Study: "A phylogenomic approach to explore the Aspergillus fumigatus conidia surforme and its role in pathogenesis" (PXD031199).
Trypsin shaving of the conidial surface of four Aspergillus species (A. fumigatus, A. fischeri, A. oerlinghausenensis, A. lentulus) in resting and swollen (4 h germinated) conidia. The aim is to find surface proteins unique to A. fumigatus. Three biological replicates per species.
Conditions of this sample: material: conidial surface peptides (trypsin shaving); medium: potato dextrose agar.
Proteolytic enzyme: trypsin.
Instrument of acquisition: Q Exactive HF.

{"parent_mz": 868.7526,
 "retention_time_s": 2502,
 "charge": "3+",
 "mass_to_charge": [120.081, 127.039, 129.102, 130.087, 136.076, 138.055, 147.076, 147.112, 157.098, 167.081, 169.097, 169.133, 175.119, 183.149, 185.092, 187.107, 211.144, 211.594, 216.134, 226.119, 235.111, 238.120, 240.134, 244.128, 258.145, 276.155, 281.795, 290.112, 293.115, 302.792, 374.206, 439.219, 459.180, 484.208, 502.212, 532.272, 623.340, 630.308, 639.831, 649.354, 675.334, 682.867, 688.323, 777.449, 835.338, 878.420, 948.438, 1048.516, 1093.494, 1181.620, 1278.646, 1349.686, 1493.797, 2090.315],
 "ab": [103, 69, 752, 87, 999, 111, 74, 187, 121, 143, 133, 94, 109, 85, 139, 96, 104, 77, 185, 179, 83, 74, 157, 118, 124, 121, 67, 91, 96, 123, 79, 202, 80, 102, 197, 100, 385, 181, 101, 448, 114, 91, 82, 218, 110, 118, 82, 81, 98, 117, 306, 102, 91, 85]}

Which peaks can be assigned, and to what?
* 147.112 = y1
* 276.155 = y2
* 439.219 = y3
* 649.354 = y5
* 777.449 = y6
* 1181.620 = y10
* 1278.646 = y11
* 639.831 = y11 2+
* 1349.686 = y12
* 187.107 = b2
* 688.323 = b6
* 835.338 = b7
* 948.438 = b8
* 129.102 = y1-H2O
* 130.087 = y1-NH3
* 258.145 = y2-H2O
* 169.097 = b2-H2O
* 157.098 = internal PS-CO
* 167.081 = internal PS-H2O
* 183.149 = internal PI-CO
* 185.092 = internal PS
* 211.144 = internal PI
* 216.134 = internal SK
* 244.128 = internal KD
* 293.115 = internal YE
* 374.206 = internal PIY
* 502.212 = internal KDEE
* 630.308 = internal PSTTDK
* 136.076 = Y immonium

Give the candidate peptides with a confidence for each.
VSKDEEM(+15.99)LGSYAPSTTDKPIYEK [99%]